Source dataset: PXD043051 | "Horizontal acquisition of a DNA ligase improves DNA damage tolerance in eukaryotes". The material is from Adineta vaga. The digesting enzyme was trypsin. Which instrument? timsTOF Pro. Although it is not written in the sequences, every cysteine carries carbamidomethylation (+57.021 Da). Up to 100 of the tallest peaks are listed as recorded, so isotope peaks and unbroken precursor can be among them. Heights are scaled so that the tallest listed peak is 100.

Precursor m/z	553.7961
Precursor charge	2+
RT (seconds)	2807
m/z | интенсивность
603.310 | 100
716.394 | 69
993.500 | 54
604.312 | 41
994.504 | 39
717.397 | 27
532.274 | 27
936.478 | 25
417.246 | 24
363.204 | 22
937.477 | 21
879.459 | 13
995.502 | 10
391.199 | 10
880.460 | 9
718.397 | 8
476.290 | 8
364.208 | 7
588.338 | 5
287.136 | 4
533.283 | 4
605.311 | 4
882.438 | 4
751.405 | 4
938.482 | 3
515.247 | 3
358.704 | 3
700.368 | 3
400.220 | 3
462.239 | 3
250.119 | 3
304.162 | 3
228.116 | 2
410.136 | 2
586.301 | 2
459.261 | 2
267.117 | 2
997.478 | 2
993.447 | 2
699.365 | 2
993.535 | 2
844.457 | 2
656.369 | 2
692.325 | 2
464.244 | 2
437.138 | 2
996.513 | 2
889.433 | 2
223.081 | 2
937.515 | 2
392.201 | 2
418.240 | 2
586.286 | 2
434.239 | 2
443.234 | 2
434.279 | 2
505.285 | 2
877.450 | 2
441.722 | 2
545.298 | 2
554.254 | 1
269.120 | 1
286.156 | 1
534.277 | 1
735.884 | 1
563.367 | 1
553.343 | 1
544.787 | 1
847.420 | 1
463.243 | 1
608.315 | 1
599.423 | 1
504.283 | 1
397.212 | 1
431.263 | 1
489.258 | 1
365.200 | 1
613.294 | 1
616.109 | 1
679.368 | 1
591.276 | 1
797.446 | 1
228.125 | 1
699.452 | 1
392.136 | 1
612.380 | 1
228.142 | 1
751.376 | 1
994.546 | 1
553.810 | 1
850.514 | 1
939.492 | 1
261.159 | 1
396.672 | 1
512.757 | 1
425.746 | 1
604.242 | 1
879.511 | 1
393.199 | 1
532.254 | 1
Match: LGGYIADLER
Estimated probability: 99%
Close rivals: n/a
Modifications: none; Molecular formula: C49H79N13O16; Calculated monoisotopic mass: 1105.5768 Da; Backbone bonds with an ion: 8 of 9; Observed mass: 1105.578 Da
Peak identities: y2-NH3 (287.136) | y2 (304.162) | y6^2 (358.704) | a4 (363.204) | a4 13C (364.208) | b4 (391.199) | b4 13C (392.201) | y3-NH3 (400.220) | y3 (417.246) | a5 (476.290) | b5 (504.283) | y4-NH3 (515.247) | y4 (532.274) | precursor-H2O^2 (544.787) | y5-NH3 (586.286) | y5 (603.310) | y5 13C (604.312) | y5 13C2 (605.311) | y6-NH3 (699.365) | y6 (716.394) | y6 13C (717.397) | y6 13C2 (718.397) | y7 (879.459) | y7 13C (880.460) | y8 (936.478) | y8 13C (937.477) | y8 13C2 (938.482) | y8 13C3 (939.492) | y9 (993.500) | y9 13C (994.504) | y9 13C2 (995.502) | y9 13C3 (996.513)